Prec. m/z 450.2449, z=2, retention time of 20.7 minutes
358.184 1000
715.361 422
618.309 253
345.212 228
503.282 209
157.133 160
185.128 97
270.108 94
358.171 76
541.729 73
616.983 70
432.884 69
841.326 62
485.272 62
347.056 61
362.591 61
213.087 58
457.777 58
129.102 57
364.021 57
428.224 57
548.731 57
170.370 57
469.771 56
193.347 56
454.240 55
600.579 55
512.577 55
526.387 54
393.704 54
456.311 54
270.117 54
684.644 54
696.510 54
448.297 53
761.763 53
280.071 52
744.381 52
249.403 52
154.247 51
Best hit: IAPDGTPTK
Certainty: almost certain
Next best: none
Molecular formula: C39H66N10O14
Theoretical neutral mass: 898.4760 Da
Intensity explained: 63%
Cleavages seen: 5 of 8
From protein: Nucleolar protein 10 (CHLRE_05g237700v5, A8J8A6)
Position in protein: 20-28
Residues the ladder does not order: G5-T6, P7-K9
Ion assignments:
358.184 1000 (y7++)
715.361 422 (y7+)
618.309 253 (y6+)
345.212 228 (y3+)
503.282 209 (y5+)
157.133 160 (a2+)
185.128 97 (b2+)
270.108 94 (internal PDG)
358.171 76 (?)
541.729 73 (?)
616.983 70 (?)
432.884 69 (?)
841.326 62 (?)
485.272 62 (y5-H2O+)
347.056 61 (?)
362.591 61 (?)
213.087 58 (internal PD)
457.777 58 (?)
129.102 57 (y1-H2O+)
364.021 57 (?)
428.224 57 (?)
548.731 57 (?)
170.370 57 (?)
469.771 56 (?)
193.347 56 (?)
454.240 55 (?)
600.579 55 (?)
512.577 55 (?)
526.387 54 (?)
393.704 54 (y8++)
456.311 54 (?)
270.117 54 (?)
684.644 54 (?)
696.510 54 (?)
448.297 53 (?)
761.763 53 (?)
280.071 52 (?)
744.381 52 (?)
249.403 52 (?)
154.247 51 (?)

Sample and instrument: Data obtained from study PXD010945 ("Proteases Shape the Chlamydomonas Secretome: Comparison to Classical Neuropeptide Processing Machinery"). The sample derives from Chlamydomonas reinhardtii. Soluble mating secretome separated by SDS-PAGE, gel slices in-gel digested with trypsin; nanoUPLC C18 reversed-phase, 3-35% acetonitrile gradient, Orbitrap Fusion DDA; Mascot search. Sample details: material: soluble secretome of mating gametes; extract: SDS-PAGE gel slice, tryptic digest. The proteins had been digested by trypsin. Spectra were acquired on Orbitrap Fusion.